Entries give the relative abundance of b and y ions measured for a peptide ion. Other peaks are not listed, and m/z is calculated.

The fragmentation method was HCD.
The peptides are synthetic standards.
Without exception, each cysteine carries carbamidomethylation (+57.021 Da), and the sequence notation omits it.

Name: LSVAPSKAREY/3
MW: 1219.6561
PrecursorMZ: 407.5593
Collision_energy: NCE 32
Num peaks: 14
182.081 7 y1
201.123 7 b2
333.682 2 y5(2+)
377.198 8 y6(2+)
425.725 100 y7(2+)
461.243 40 y8(2+)
467.225 5 y3
510.777 2 y9(2+)
538.262 24 y4
554.293 12 y10(2+)
666.357 22 y5
753.389 55 y6
850.442 79 y7
921.479 26 y8

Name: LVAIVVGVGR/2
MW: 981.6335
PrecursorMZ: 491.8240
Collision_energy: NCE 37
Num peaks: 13
175.119 14 y1
213.160 49 b2
232.140 3 y2
284.197 41 b3
331.209 2 y3
388.230 27 y4
397.281 3 b4
487.299 41 y5
496.349 1 b5
586.367 63 y6
699.451 27 y7
770.488 100 y8
869.557 7 y9

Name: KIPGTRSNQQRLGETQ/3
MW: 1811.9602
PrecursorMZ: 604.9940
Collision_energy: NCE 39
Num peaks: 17
147.076 7 y1
242.186 5 b2
248.124 6 y2
352.190 1 y6(2+)
434.188 1 y4
555.804 1 b10(2+)
658.837 1 y11(2+)
703.373 1 y6
709.361 1 y12(2+)
737.871 3 y13(2+)
783.429 1 b14(2+)
786.398 100 y14(2+)
831.432 1 y7
842.940 5 y15(2+)
959.490 1 y8
1073.533 1 y9
1160.565 2 y10

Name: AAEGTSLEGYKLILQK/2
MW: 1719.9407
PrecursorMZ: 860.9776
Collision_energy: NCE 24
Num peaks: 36
143.081 24 b2
147.113 56 y1
272.124 12 b3
275.171 53 y2
329.146 12 b4
388.255 100 y3
430.193 21 b5
501.340 36 y4
517.225 15 b6
614.424 29 y5
630.309 17 b7
646.385 29 y11(2+)
667.354 13 b13(2+)
696.909 19 y12(2+)
723.896 7 b14(2+)
725.419 86 y13(2+)
742.519 22 y6
759.352 31 b8
787.925 8 b15(2+)
789.940 91 y14(2+)
816.373 16 b9
825.459 24 y15(2+)
905.582 18 y7
962.603 91 y8
979.437 14 b10
1091.646 89 y9
1107.532 9 b11
1204.730 36 y10
1220.616 33 b12
1291.762 56 y11
1333.700 59 b13
1392.810 12 y12
1446.784 41 b14
1449.831 14 y13
1574.842 15 b15
1578.874 8 y14

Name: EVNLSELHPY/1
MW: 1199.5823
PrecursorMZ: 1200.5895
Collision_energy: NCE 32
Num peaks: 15
229.118 3 b2
279.134 42 y2
343.161 36 b3
416.193 46 y3
456.245 28 b4
529.277 9 y4
543.277 16 b5
658.320 8 y5
672.320 47 b6
745.352 8 y6
785.404 42 b7
858.436 4 y7
922.463 100 b8
972.479 4 y8
1019.516 6 b9

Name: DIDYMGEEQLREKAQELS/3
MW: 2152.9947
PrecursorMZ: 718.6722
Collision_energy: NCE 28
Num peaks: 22
106.050 4 y1
219.134 3 y2
229.118 36 b2
344.145 48 b3
348.177 1 y3
476.235 2 y4
507.209 11 b4
547.272 3 y5
601.330 2 y10(2+)
638.249 2 b5
665.852 6 y11(2+)
675.367 4 y6
730.373 5 y12(2+)
758.884 64 y13(2+)
804.410 1 y7
824.404 52 y14(2+)
905.936 36 y15(2+)
960.511 2 y8
963.449 100 y16(2+)
968.441 2 b16(2+)
1024.983 2 b17(2+)
1201.654 1 y10

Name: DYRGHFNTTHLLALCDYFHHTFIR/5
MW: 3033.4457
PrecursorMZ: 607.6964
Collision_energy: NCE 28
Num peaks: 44
175.119 11 y1
315.143 10 b5(2+)
337.193 15 y5(2+)
388.677 4 b6(2+)
405.722 9 y6(2+)
410.520 28 b10(3+)
435.271 7 y3
445.699 3 b7(2+)
448.214 43 b11(3+)
465.880 6 y10(3+)
479.256 4 y7(2+)
485.909 37 b12(3+)
496.223 6 b8(2+)
503.575 11 y11(3+)
509.588 40 b13(3+)
527.254 4 y12(3+)
536.319 18 y4
546.747 7 b9(2+)
560.788 19 y8(2+)
564.949 6 y13(3+)
602.643 8 y14(3+)
615.276 100 b10(2+)
618.301 24 y9(2+)
629.279 13 b5
638.969 11 b16(3+)
648.330 4 y15(3+)
671.818 37 b11(2+)
673.378 22 y5
698.317 59 y10(2+)
715.695 5 y17(3+)
728.360 14 b12(2+)
753.709 14 y18(3+)
754.859 44 y11(2+)
763.879 23 b13(2+)
790.377 83 y12(2+)
802.732 6 y19(3+)
810.437 13 y6
820.421 6 b14(2+)
846.919 39 y13(2+)
848.418 9 y20(3+)
903.461 5 y14(2+)
957.505 5 y7
957.949 4 b16(2+)
1092.486 6 b9

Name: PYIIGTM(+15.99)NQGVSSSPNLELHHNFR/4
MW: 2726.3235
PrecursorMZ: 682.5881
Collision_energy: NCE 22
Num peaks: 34
175.119 2 y1
261.123 31 b2
322.187 3 y2
374.207 54 b3
412.220 1 y6(2+)
426.223 4 y10(3+)
436.230 3 y3
455.234 3 y11(3+)
487.292 30 b4
513.255 3 y13(3+)
544.313 5 b5
565.285 1 y15(3+)
573.289 12 y4
590.305 1 y9(2+)
638.831 34 y10(2+)
645.361 8 b6
645.986 3 y17(3+)
682.347 17 y11(2+)
710.348 6 y5
725.863 25 y12(2+)
769.379 100 y13(2+)
785.382 2 y21(3+)
792.396 6 b7
818.913 12 y14(2+)
823.432 6 y6
847.424 45 y15(2+)
906.439 4 b8
911.453 3 y16(2+)
952.475 3 y7
968.475 3 y17(2+)
1034.498 2 b9
1091.519 7 b10
1092.516 6 y19(2+)
1276.655 1 y10

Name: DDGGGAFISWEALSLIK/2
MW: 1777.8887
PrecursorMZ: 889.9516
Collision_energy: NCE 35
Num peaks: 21
147.113 30 y1
231.061 21 b2
260.197 25 y2
288.083 15 b3
345.104 11 b4
373.281 20 y3
402.126 26 b5
460.313 62 y4
473.163 69 b6
573.397 23 y5
620.231 39 b7
644.434 32 y6
733.315 6 b8
773.477 28 y7
820.347 2 b9
959.556 32 y8
1046.588 100 y9
1159.672 42 y10
1306.741 25 y11
1377.778 3 y12
1434.799 3 y13

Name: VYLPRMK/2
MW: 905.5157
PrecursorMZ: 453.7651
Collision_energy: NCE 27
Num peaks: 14
147.113 4 y1
263.139 68 b2
266.157 2 y4(2+)
278.153 1 y2
315.192 1 b5(2+)
322.699 15 y5(2+)
376.223 5 b3
404.231 10 y6(2+)
434.254 2 y3
531.307 100 y4
629.377 1 b5
644.391 88 y5
760.417 1 b6
807.455 33 y6

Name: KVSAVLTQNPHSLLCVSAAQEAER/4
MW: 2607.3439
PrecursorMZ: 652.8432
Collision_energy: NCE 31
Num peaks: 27
175.119 56 y1
228.171 10 b2
304.162 14 y2
315.203 7 b3
316.654 8 y5(2+)
350.224 4 b7(2+)
352.172 5 y6(2+)
375.199 51 y3
386.240 10 b4
485.308 26 b5
504.241 74 y4
588.330 12 b11(2+)
598.392 16 b6
612.333 5 b17(3+)
631.846 33 b12(2+)
632.300 81 y5
688.388 39 b13(2+)
703.337 100 y6
717.356 6 y13(2+)
744.930 53 b14(2+)
774.374 60 y7
824.946 27 b15(2+)
827.499 6 b8
861.406 81 y8
874.480 11 b16(2+)
941.541 5 b9
960.474 9 y9

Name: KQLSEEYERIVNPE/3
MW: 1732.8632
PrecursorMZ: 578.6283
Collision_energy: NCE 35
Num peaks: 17
148.060 11 y1
245.113 100 y2
257.161 6 b2
359.156 3 y3
370.245 8 b3
457.277 2 b4
574.783 1 y9(2+)
582.288 25 b9(2+)
586.320 5 b5
638.830 16 b10(2+)
688.364 17 b11(2+)
715.362 5 b6
727.410 1 y6
745.386 30 b12(2+)
856.452 1 y7
1007.468 2 b8
1148.558 1 y9

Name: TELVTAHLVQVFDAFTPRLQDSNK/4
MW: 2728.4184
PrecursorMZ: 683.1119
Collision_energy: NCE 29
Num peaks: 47
147.113 5 y1
231.098 100 b2
261.156 3 y2
344.182 27 b3
348.188 15 y3
376.701 2 b7(2+)
433.243 4 b8(2+)
443.250 5 b4
463.215 2 y4
479.259 4 y8(2+)
482.777 2 b9(2+)
513.591 2 y13(3+)
529.783 6 y9(2+)
544.298 1 b5
546.806 9 b10(2+)
589.300 1 y15(3+)
596.340 3 b11(2+)
603.317 11 y10(2+)
638.836 29 y11(2+)
696.349 32 y12(2+)
705.704 15 y18(3+)
727.388 1 b13(2+)
729.383 10 y19(3+)
752.394 4 b7
763.066 36 y20(3+)
769.884 41 y13(2+)
796.089 50 y21(3+)
819.418 25 y14(2+)
833.783 100 y22(3+)
860.458 1 y7
865.478 6 b8
876.798 6 y23(3+)
883.447 23 y15(2+)
932.981 21 y16(2+)
957.511 7 y8
964.546 9 b9
989.523 13 y17(2+)
1013.541 1 b18(2+)
1058.053 6 y18(2+)
1058.559 12 y9
1092.605 8 b10
1144.095 3 y20(2+)
1191.673 4 b11
1205.627 2 y10
1276.664 2 y11
1391.691 1 y12
1538.760 1 y13

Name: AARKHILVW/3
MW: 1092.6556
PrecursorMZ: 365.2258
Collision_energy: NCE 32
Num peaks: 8
205.097 89 y1
299.183 43 b3
339.214 100 b6(2+)
395.756 52 b7(2+)
427.278 28 b4
445.290 19 b8(2+)
564.336 100 b5
677.421 84 b6